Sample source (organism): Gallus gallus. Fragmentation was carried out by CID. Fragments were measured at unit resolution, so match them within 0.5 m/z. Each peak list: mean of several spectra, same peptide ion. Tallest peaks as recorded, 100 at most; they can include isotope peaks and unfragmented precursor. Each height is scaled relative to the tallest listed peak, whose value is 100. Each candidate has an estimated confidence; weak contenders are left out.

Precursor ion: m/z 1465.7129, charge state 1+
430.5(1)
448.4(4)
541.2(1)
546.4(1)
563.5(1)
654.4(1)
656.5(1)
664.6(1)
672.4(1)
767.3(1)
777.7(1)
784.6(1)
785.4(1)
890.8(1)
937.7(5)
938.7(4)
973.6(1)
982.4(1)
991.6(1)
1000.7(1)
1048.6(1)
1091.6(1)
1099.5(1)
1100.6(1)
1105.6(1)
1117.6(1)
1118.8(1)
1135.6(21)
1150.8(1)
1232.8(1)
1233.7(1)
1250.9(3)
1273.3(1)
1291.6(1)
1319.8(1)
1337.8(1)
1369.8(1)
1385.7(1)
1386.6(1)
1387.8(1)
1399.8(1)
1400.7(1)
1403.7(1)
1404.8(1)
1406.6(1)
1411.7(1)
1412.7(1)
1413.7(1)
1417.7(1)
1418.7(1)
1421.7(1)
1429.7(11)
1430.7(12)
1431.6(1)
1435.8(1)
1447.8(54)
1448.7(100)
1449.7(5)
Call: QSDSGTLITDVSSR
Conf.: 0.90
Other candidates: nothing close
PTMs: none
Formula: C58H100N18O26
Monoisotopic mass: 1464.7056 Da
Matched intensity: 75%
Cleavages seen: 2 of 13
Species: Gallus gallus
Order not shown by the fragments: Q1-D3, S4-D10, V11-R14
Interpreted peaks: 448.4: y4 | 1135.6: y11 | 1447.8: parent-H2O | 1448.7: parent-NH3